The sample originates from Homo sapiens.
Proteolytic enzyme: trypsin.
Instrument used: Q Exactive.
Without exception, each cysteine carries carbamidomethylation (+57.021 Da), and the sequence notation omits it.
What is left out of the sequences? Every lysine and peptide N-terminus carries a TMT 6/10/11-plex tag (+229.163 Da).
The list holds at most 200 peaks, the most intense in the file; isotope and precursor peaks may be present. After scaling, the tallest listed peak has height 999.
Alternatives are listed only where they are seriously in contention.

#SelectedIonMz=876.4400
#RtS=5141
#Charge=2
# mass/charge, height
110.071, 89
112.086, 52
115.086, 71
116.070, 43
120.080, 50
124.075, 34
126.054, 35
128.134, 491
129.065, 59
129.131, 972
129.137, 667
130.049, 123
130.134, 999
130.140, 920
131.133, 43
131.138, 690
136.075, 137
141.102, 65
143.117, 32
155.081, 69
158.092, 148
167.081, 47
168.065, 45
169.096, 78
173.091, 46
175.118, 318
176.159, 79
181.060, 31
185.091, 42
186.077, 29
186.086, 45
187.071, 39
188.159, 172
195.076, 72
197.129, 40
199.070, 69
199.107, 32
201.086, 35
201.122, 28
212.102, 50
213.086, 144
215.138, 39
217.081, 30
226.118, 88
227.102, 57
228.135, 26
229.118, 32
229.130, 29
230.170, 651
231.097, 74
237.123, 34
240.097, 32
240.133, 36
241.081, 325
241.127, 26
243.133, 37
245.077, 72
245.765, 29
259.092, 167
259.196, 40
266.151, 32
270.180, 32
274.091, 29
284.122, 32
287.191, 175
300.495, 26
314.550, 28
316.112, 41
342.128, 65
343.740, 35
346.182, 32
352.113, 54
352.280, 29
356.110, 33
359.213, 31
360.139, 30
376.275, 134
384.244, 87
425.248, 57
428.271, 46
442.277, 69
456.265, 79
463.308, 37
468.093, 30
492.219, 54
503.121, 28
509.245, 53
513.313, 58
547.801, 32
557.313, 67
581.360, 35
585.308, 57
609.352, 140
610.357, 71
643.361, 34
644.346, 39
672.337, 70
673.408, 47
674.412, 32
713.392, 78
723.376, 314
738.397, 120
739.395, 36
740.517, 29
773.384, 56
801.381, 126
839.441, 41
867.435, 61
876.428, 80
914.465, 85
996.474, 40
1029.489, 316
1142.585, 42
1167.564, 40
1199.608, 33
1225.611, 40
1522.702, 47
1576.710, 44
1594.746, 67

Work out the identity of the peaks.
112.086 (imm(R-NH3)), 128.134 (reporter ion), 129.131 (reporter ion), 129.137 (reporter ion), 130.134 (reporter ion), 130.140 (reporter ion), 131.133 (reporter ion), 131.138 (reporter ion), 136.075 (imm(Y)), 158.092 (y(1)-NH3), 175.118 (y(1)), 230.170 (tag ion), 346.182 (y(3)), 428.271 (a(2)), 456.265 (b(2)), 492.219 (y(4)-NH3), 509.245 (y(4)), 557.313 (a(3)), 585.308 (b(3)), 644.346 (a(4)), 672.337 (b(4)), 723.376 (y(6)), 773.384 (a(5)), 801.381 (b(5)), 867.435 (precursor-H2O 2+), 876.428 (precursor 2+), 914.465 (b(6)), 1029.489 (b(7)), 1142.585 (b(8)), 1167.564 (y(10)), 1225.611 (b(9)-H2O)

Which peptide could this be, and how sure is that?
PEESELDLTYGNR
Reliability: near certain, 99%

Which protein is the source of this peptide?
Glucose-6-phosphate 1-dehydrogenase (G6PD, P11413), residues 415 to 427.

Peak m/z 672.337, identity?
The identity of the m/z 672.337 peak is b(4): the first 4 residues (PEES), charge 1+.